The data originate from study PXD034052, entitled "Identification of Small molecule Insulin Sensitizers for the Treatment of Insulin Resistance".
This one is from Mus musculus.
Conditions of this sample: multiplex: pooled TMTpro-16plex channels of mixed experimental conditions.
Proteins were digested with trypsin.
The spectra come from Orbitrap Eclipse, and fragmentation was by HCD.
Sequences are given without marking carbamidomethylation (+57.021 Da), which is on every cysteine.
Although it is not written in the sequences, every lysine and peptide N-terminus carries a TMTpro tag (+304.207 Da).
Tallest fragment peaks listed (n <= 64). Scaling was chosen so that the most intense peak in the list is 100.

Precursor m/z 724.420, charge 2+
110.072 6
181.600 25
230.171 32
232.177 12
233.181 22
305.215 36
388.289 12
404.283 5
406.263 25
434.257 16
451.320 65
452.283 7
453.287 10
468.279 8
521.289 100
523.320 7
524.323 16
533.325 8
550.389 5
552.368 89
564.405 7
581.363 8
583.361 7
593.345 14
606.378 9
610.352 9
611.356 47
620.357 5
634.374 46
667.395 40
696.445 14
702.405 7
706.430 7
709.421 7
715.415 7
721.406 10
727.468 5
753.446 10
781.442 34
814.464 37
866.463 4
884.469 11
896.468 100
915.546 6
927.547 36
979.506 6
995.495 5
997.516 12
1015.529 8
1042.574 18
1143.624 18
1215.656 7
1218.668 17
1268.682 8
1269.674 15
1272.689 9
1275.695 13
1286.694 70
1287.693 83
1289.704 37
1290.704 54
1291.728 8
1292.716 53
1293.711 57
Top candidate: TDLFDTK - confident, 99%
Mods: only the fixed ones
Monoisotopic mass: 1446.8215 Da
Explained intensity: 45%
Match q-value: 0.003
Protein: Tripeptidyl-peptidase 2 (Tpp2, Q64514)
Protein's organism: Mus musculus
Neutral mass: 1446.825 Da
Peak labels: [(305.215, "intact tag"), (406.263, "b1"), (451.320, "y1"), (521.289, "b2"), (552.368, "y2"), (606.378, "a3"), (634.374, "b3"), (667.395, "y3"), (715.415, "parent-H2O²⁺"), (753.446, "a4"), (781.442, "b4"), (814.464, "y4"), (896.468, "b5"), (927.547, "y5"), (979.506, "b6-H2O"), (997.516, "b6"), (1042.574, "y6")]